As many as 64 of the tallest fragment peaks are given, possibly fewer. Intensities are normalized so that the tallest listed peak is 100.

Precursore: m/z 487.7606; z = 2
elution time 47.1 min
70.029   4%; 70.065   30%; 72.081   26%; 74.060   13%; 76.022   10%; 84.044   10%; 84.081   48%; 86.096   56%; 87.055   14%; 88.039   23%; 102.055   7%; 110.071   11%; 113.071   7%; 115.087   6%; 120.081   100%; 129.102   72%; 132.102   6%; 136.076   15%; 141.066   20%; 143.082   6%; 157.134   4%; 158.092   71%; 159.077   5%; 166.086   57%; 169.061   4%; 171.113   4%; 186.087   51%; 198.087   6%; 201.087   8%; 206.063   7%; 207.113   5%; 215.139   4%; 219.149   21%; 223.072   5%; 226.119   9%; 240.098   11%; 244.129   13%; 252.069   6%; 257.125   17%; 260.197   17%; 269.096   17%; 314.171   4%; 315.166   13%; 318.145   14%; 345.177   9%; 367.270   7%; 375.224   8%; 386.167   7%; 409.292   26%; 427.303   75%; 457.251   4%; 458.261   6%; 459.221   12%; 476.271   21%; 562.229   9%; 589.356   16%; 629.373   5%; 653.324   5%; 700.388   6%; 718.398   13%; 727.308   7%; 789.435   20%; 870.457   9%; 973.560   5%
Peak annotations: 158.092 (a2) | 86.096 (L/I immonium) | 186.087 (b2) | 84.081 (K-17 immonium) | 88.039 (D immonium) | 476.271 (y4) | 789.435 (y7) | 257.125 (b3) | 260.197 (y2) | 589.356 (y5) | 87.055 (a1) | 74.060 (T immonium) | 718.398 (y6) | 240.098 (b3-17) | 84.044 (E-18 immonium) | 345.177 (int(TDK)) | 375.224 (y3) | 102.055 (E immonium) | 386.167 (b4) | 132.102 (y1) | 700.388 (y6-18) | 458.261 (y4-18) | 169.061 (b2-17) | 314.171 (int(AEI))
Match: NAAEITDKL
ID confidence: 99%
Alternative assignments: none in contention
PTMs: none; Calculated mass: 973.5080 Da; Cleavages seen: 7 of 8; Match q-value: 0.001; Precursor neutral mass: 973.507 Da; Residues the ladder does not order: N1-A2

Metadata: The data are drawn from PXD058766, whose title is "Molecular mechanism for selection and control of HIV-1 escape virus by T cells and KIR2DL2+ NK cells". Species listed for the study: Homo sapiens and Human immunodeficiency virus 1. Experimental condition: strain: CD4.221-C*12:02; material: B lymphoblastoid cells; treatment: HIV-1 NL4-3 PolV472A infection; genotype: virus Pol V472A mutant; time: 3 days post infection; extract: HLA class I peptides (W6/32 immunoprecipitation); fraction: even fraction pool. Enzyme field: none; sample not digested. Note that the instrument was Q Exactive HF.